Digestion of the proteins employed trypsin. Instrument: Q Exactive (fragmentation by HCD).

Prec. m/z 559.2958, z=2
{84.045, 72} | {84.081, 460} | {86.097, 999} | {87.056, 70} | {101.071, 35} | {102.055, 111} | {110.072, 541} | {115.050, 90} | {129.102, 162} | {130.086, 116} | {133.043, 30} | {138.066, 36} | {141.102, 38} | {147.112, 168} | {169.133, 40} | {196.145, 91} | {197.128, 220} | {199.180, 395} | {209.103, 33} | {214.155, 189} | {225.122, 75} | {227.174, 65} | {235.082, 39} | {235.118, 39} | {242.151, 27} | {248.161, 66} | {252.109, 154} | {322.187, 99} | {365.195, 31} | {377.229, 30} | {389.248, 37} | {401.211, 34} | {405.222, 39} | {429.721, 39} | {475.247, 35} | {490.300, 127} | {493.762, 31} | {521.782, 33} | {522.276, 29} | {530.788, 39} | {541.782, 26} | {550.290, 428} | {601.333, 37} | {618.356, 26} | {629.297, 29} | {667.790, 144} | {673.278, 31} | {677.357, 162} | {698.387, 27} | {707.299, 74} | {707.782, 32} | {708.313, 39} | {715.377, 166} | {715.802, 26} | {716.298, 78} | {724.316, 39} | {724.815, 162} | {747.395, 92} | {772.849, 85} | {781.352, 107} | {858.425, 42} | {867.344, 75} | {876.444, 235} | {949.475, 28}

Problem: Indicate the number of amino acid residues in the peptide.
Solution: 8 amino acid residues.

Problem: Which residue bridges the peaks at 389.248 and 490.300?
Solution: Gap of 101.052 observed, consistent with residue mass 101.048 for threonine (T).

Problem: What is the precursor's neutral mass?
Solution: 1116.577 Da = 2 × (m/z − 1.00728).

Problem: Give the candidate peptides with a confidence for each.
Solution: QIEEQTK[GG]K, confident

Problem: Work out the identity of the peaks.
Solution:
imm L/I: 86.097
imm K-NH3: 84.081
precursor-H2O++: 550.290
y6: 876.444
a2: 214.155
y1: 147.112
y1-H2O: 129.102
y3: 490.300
y1-NH3: 130.086
imm E: 102.055
y5: 747.395
b2-NH3: 225.122
imm E-H2O: 84.045
y6-H2O: 858.425
y6-H2O++: 429.721
y2: 389.248
y4-NH3: 601.333
a1: 101.071
y5-H2O++: 365.195
b2: 242.151
y4: 618.356

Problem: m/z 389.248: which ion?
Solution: m/z 389.248 is labelled y2, which refers to the last 2 residues (KK), charge 1+.

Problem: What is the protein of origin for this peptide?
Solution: Moesin (Msn, P26041), residues 353 to 360.

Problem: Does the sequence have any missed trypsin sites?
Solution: Missed sites: 0.